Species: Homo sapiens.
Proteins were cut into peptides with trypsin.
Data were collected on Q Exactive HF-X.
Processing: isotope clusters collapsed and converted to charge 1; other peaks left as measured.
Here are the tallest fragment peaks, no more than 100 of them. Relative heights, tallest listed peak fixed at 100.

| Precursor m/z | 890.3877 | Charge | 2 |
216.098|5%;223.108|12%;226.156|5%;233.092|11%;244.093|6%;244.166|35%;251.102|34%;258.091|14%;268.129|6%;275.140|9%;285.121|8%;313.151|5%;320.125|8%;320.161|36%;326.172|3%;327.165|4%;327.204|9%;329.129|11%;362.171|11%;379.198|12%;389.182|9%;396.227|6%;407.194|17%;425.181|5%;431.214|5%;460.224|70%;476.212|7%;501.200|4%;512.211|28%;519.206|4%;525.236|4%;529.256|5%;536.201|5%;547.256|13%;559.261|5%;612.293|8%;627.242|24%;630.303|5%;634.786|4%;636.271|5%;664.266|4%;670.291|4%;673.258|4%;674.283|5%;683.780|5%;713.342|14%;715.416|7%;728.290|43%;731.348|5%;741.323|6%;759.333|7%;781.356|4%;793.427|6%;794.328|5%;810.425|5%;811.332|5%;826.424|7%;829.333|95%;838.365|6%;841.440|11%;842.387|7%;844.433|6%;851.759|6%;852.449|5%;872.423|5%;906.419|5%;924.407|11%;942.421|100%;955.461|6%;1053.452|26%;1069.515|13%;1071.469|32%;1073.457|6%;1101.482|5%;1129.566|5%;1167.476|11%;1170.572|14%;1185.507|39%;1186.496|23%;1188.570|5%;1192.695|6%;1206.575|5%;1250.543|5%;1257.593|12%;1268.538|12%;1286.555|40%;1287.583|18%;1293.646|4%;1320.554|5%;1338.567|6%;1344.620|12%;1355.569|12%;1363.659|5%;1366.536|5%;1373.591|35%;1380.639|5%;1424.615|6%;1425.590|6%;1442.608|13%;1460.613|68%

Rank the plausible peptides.
GVYSSTNELTTDST(+79.97)PK, 0.98

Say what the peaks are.
TN internal = 216.098, YS-CO internal = 223.108, y2-H2O = 226.156, YS-H2O internal = 233.092, NE internal = 244.093, y2 = 244.166, YS internal = 251.102, b3 = 320.161, y3-H3PO4 = 327.204, a4 = 379.198, b4-H2O = 389.182, b4 = 407.194, y3 = 425.181, LTTD internal = 431.214, b5-H2O = 476.212, y4 = 512.211, y5-H3PO4 = 529.256, y5 = 627.242, y6-H3PO4 = 630.303, y11-H2O++ = 634.786, y6 = 728.290, y7-H3PO4 = 731.348, y7-H2O = 811.332, y7 = 829.333, b8 = 838.365, y8-H3PO4 = 844.433, y8-H2O = 924.407, y8 = 942.421, y9-H2O = 1053.452, y9 = 1071.469, y10 = 1185.507, y11-H3PO4 = 1188.570, b12-H2O = 1250.543, y11-H2O = 1268.538, y11 = 1286.555, b13-NH3 = 1338.567, y12 = 1373.591, y13-H2O = 1442.608, y13 = 1460.613